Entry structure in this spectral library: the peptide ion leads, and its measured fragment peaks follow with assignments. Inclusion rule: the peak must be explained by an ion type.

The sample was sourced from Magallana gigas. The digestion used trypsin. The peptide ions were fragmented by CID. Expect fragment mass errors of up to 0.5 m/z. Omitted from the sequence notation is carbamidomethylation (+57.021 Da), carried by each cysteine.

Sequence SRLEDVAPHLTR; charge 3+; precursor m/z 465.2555
158.15, 18 [y1-NH3]
175.16, 17 [y1]
312.39, 100 [y5^2]
347.80, 9 [y6^2]
386.21, 17 [b7^2]
389.37, 17 [y3]
397.46, 83 [y7^2]
486.38, 8 [b4]
503.57, 67 [b9^2]
526.30, 15 [y4]
601.32, 85 [b5]
602.35, 27 [b5+i]
610.11, 38 [b11^2]
623.42, 53 [y5]
624.40, 18 [y5+i]
700.39, 20 [b6]
771.45, 31 [b7]
772.44, 11 [b7+i]
P(correct): 99%

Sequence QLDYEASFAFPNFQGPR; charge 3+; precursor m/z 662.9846
408.42, 60 [y7^2]
457.34, 6 [y4]
477.97, 8 [b8^2]
481.96, 45 [y8^2]
504.45, 16 [b9-H2O^2]
513.47, 48 [b9^2]
517.44, 10 [y9^2]
586.56, 39 [b10^2]
625.47, 10 [y11-H2O^2]
634.43, 7 [y11^2]
718.34, 6 [y6]
766.28, 26 [b13^2]
789.36, 12 [b7-H2O]
815.44, 100 [y7]
816.42, 62 [y7+i]
830.15, 21 [b14^2]
858.43, 11 [b15^2]
962.48, 19 [y8]
963.46, 12 [y8+i]
1025.44, 34 [b9]
1172.52, 14 [b10]
1173.49, 10 [b10+i]
P(correct): 99%

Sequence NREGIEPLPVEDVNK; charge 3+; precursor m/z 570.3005
398.91, 17 [b7^2]
400.89, 100 [y7^2]
455.38, 64 [b8^2]
505.84, 35 [y9^2]
553.47, 9 [b10^2]
604.29, 7 [y5]
699.39, 17 [b6]
700.39, 6 [b6+i]
703.44, 5 [y6]
800.40, 53 [y7]
801.41, 18 [y7+i]
909.46, 31 [b8]
910.46, 13 [b8+i]
P(correct): 99%